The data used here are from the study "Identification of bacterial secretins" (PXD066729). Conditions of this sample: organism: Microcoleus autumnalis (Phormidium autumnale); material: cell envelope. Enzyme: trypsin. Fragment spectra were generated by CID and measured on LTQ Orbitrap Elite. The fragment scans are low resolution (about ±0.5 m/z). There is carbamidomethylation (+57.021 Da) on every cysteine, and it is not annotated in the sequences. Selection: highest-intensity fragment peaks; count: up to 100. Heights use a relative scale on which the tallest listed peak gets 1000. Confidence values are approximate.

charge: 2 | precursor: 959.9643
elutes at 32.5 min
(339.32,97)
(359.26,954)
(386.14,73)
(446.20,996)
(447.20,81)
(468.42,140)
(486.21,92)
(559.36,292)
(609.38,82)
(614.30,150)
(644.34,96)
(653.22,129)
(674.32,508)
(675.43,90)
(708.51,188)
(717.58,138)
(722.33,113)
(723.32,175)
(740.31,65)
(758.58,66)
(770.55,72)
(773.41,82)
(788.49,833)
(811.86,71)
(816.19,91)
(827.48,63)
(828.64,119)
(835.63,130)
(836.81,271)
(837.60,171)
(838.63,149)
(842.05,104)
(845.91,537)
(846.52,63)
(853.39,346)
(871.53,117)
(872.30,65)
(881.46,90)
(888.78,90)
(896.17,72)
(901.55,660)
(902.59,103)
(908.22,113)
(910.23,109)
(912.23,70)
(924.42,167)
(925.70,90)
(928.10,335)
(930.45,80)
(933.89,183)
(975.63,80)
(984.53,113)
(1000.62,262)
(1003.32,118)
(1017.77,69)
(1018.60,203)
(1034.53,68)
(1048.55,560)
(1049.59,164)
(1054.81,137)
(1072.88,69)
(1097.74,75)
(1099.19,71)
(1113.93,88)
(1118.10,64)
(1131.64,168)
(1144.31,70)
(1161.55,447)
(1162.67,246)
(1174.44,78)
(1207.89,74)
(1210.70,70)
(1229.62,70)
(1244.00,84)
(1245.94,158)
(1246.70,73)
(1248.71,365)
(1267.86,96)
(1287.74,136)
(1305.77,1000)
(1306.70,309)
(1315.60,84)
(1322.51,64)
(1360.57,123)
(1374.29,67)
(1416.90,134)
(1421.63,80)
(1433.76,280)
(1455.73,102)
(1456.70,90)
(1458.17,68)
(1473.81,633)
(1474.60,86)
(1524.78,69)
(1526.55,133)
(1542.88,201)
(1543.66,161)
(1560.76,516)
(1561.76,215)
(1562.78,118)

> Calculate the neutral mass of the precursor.
1917.914 Da = 2 × (m/z − 1.00728).

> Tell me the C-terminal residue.
It is arginine (R).

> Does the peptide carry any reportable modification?
Yes, oxidation on M9.

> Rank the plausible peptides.
EVQEQGSLM(+15.99)LNDLSPSR
P(correct): 0.99
Could also be: none found

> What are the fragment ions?
y12+ at 1305.77; y4+ at 446.20; y3+ at 359.26; y7+ at 788.49; y8+ at 901.55; b13+ at 1473.81; y9+ at 1048.55; y15++ at 845.91; b14+ at 1560.76; y6+ at 674.32; y10+ at 1161.55; y11+ at 1248.71; b8-H2O+ at 853.39; y12+ isotope at 1306.70; y5+ at 559.36; y13+ at 1433.76; y10+ isotope at 1162.67; b14+ isotope at 1561.76; b9+ at 1018.60; b10+ at 1131.64; y9+ isotope at 1049.59; b5+ at 614.30; y13++ at 717.58; y12-H2O+ at 1287.74; b12+ at 1360.57; y14+ at 1562.78; b8+ at 871.53; y8+ isotope at 902.59; b13-H2O+ at 1455.73; b3-H2O+ at 339.32; b4+ at 486.21; y6+ isotope at 675.43; y4+ isotope at 447.20; y7-H2O+ at 770.55; b7+ at 758.58; b7-H2O+ at 740.31

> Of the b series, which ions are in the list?
b4, b5, b7, b8, b9, b10, b12, b13 and b14.

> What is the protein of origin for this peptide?
Uncharacterized protein (MXAN_3953, Q1D5E0, Myxococcus xanthus), residues 702 to 718.